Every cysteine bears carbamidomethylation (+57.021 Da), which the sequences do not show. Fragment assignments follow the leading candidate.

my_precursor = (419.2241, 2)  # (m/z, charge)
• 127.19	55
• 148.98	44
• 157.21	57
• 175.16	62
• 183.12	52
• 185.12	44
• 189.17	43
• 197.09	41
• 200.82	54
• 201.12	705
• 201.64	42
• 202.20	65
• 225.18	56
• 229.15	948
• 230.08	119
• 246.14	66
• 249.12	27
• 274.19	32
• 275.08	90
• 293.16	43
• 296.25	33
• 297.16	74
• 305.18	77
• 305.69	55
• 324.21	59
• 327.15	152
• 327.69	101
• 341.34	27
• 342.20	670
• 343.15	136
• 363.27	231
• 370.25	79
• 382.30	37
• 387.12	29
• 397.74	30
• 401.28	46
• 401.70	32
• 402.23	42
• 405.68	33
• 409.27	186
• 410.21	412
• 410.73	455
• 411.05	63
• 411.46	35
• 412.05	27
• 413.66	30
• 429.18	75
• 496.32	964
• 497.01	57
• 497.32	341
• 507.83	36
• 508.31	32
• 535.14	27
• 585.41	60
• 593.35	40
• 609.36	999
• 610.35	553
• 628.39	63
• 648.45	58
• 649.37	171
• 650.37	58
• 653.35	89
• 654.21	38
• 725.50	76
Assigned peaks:
* 175.16 = y1
* 201.12 = a2
* 229.15 = b2
* 246.14 = y2
* 324.21 = b3-H2O
* 342.20 = b3
* 401.28 = a4
* 409.27 = y3
* 410.21 = parent-H2O^2
* 429.18 = b4
* 496.32 = y4
* 609.36 = y5
Rank 1: DLLSYAR
P(correct): 98%
Not ruled out: -
Modifications: none | Calculated monoisotopic mass: 836.4392 Da | Explained intensity: 54% | Cleavages seen: 5 of 6 | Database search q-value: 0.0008 | Source protein: Aldehyde reductase (AB1Y20_022684, A0AB34JGK0) | Protein positions: 586-592 | Observed mass: 836.434 Da

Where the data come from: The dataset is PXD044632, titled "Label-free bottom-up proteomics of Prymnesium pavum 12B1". The sample was sourced from Prymnesium parvum. The protein sample was treated with trypsin for digestion. Instrument and fragmentation method: Orbitrap Fusion, CID. Fragment m/z values are accurate only to about 0.5.